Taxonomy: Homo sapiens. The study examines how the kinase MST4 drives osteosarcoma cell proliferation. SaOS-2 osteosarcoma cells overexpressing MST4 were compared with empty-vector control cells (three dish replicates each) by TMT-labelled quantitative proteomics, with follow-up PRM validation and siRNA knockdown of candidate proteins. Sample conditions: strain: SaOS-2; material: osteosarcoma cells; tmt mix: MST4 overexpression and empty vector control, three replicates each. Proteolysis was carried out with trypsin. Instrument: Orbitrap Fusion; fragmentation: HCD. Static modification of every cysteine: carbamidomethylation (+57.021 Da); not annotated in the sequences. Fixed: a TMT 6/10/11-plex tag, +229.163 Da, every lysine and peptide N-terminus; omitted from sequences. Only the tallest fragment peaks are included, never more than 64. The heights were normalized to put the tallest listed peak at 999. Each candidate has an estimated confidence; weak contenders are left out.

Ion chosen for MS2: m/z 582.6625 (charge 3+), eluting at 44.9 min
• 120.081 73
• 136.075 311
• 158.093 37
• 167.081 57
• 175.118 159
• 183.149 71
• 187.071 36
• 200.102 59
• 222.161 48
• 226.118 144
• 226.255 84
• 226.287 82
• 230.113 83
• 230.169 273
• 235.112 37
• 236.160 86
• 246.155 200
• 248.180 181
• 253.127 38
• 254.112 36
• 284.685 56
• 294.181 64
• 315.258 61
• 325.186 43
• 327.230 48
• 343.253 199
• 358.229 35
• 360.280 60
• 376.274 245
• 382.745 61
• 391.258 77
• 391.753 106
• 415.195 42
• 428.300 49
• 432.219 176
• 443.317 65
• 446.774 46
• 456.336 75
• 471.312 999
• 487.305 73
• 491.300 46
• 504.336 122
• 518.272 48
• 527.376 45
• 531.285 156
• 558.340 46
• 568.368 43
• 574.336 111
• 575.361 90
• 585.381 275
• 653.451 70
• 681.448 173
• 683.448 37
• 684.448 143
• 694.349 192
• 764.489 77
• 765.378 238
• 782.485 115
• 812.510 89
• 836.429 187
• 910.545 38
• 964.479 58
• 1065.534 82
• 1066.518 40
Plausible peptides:
1) LQPLTQAAYVGEAR (prob. 0.99)
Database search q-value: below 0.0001 | Protein: Programmed cell death protein 7 (PDCD7, Q8N8D1) | Protein positions: 223-236 | Protein's organism: Homo sapiens | Measured neutral mass: 1744.966 Da
Labelled peaks:
• 120.081 73 n/a
• 136.075 311 immonium Y
• 158.093 37 y1-NH3+
• 167.081 57 n/a
• 175.118 159 y1+
• 183.149 71 n/a
• 187.071 36 internal GE
• 200.102 59 internal QA
• 222.161 48 n/a
• 226.118 144 internal QP
• 226.255 84 n/a
• 226.287 82 n/a
• 230.113 83 internal TQ
• 230.169 273 cleaved tag
• 235.112 37 n/a
• 236.160 86 n/a
• 246.155 200 y2+
• 248.180 181 n/a
• 253.127 38 n/a
• 254.112 36 n/a
• 284.685 56 n/a
• 294.181 64 n/a
• 315.258 61 a1+
• 325.186 43 n/a
• 327.230 48 n/a
• 343.253 199 b1+
• 358.229 35 n/a
• 360.280 60 n/a
• 376.274 245 n/a
• 382.745 61 n/a
• 391.258 77 n/a
• 391.753 106 n/a
• 415.195 42 y4-NH3+
• 428.300 49 n/a
• 432.219 176 y4+
• 443.317 65 a2+
• 446.774 46 n/a
• 456.336 75 n/a
• 471.312 999 b2+
• 487.305 73 n/a
• 491.300 46 n/a
• 504.336 122 n/a
• 518.272 48 n/a
• 527.376 45 n/a
• 531.285 156 y5+
• 558.340 46 n/a
• 568.368 43 b3+
• 574.336 111 n/a
• 575.361 90 n/a
• 585.381 275 n/a
• 653.451 70 a4+
• 681.448 173 b4+
• 683.448 37 n/a
• 684.448 143 n/a
• 694.349 192 y6+
• 764.489 77 b5-H2O+
• 765.378 238 y7+
• 782.485 115 b5+
• 812.510 89 n/a
• 836.429 187 y8+
• 910.545 38 b6+
• 964.479 58 y9+
• 1065.534 82 y10+
• 1066.518 40 n/a